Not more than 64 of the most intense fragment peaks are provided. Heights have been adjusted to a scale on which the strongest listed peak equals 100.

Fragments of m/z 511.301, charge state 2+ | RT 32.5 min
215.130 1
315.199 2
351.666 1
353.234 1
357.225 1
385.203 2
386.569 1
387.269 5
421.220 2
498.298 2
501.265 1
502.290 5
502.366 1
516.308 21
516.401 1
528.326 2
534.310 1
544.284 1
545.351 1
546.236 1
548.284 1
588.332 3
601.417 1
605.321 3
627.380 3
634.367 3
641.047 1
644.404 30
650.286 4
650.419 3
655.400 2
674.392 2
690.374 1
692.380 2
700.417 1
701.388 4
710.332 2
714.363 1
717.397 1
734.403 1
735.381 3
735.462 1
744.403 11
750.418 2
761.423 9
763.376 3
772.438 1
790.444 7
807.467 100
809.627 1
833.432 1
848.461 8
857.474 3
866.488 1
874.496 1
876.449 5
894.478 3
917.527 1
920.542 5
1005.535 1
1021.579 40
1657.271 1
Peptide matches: {"TIYKEVIR": "99%"}
Modified residues: none; Chemical formula: C47H80N12O13; Share of listed intensity explained: 52%; Bonds covered: 6 of 7; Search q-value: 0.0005; Protein's organism: Homo sapiens; Neutral mass: 1020.587 Da; Residues whose order the peaks leave open: I7-R8
What each peak is:
ion	m/z
y3	387.269
y4-18	498.298
y4	516.308
y5-17	627.380
y5	644.404
b6	734.403
y6-17	790.444
y6	807.467
y7	920.542

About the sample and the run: The sample comes from Homo sapiens. Sample conditions: material: esophageal biopsy. Enzymatic digestion was performed using trypsin. Instrument = timsTOF Pro 2.